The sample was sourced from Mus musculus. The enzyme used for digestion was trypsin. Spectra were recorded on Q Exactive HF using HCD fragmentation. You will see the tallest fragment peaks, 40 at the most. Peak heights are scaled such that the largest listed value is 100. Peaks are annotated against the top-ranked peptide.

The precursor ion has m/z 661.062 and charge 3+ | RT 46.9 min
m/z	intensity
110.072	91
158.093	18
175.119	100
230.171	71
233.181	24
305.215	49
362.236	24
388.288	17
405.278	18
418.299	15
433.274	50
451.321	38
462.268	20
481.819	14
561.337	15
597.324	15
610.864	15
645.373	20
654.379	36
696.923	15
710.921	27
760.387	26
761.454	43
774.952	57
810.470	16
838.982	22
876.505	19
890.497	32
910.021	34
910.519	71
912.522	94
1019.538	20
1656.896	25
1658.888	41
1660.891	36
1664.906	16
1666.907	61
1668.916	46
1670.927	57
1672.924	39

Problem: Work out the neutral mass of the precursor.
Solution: Subtract 1.00728 from the m/z and multiply the result by 3: 1980.164 Da.

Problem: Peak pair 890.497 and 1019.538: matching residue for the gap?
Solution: The spacing of 129.041 matches glutamate (E), whose residue mass is 129.043.

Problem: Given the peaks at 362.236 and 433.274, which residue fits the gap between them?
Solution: They sit 71.038 apart, and that matches alanine (A) (residue mass 71.037).

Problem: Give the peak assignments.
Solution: 158.093: y1-NH3+ | 175.119: y1+ | 305.215: intact tag | 362.236: b1+ | 405.278: a2+ | 433.274: b2+ | 462.268: y4+ | 481.819: b4++ | 561.337: y5+ | 610.864: b6++ | 645.373: b7-H2O++ | 654.379: b7++ | 710.921: b8++ | 761.454: y7+ | 774.952: y11++ | 810.470: y12++ | 890.497: y8+ | 1019.538: y9+

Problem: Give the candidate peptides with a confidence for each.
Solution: [+304.2071]-GAPK[+304.2071]EESIVSSLR 0.99

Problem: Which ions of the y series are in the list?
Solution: y1, y4, y5, y7, y8, y9, y11 and y12.

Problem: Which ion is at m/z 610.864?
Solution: mz=610.864; ion=b6++; description=the first 6 residues (GAPKEE), charge 2+

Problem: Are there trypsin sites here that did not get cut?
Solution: Missed sites: 1, after K4.

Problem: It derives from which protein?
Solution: ADP-ribosylation factor GTPase-activating protein 3 (Arfgap3, Q9D8S3), residues 264 to 276.